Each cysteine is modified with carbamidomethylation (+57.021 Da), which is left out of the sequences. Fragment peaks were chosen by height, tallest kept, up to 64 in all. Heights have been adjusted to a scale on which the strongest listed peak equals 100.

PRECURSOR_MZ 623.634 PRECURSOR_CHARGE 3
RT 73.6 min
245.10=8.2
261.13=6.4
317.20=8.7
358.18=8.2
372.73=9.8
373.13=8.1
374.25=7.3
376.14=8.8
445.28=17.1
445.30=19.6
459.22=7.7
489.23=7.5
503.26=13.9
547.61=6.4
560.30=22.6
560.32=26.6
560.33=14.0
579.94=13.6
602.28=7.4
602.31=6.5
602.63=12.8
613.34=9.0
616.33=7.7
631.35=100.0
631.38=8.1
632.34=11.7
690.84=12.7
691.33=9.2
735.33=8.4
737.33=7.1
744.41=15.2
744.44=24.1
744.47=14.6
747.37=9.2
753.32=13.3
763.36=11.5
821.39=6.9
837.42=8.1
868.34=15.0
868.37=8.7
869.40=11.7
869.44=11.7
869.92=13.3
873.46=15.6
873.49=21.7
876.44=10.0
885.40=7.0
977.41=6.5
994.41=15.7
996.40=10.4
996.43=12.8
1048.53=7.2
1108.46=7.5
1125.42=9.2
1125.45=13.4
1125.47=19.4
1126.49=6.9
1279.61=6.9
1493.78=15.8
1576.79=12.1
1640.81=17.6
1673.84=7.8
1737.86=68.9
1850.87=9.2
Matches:
#1 M(+15.99)PMLTYDQELADAARK (0.70)
#2 MPM(+15.99)LTYDQELADAARK (0.25)
Positional isomers that this scan does not fully resolve.
Measured neutral mass: 1867.880 Da
Peaks accounted for, taking the likeliest candidate: 245.10 -> b2 | 372.73 -> y7(2+) | 374.25 -> y3 | 376.14 -> b3 | 445.28 -> y4 | 489.23 -> b4 | 560.32 -> y5 | 602.31 -> prec-64(3+) | 613.34 -> y6-18 | 631.35 -> y6 | 690.84 -> y12(2+) | 735.33 -> b6-18 | 744.44 -> y7 | 753.32 -> b6 | 868.37 -> b7 | 873.49 -> y8 | 996.43 -> b8 | 1108.46 -> b9-17 | 1125.47 -> b9 | 1279.61 -> y11 | 1493.78 -> y13

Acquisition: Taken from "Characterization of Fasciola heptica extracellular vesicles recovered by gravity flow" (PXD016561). organism=Fasciola hepatica. Conditions of this sample: material: extracellular vesicles from excretory-secretory products; time: adult stage, 5 h culture; extract: gravity flow dialysis isolation. Digestion: trypsin.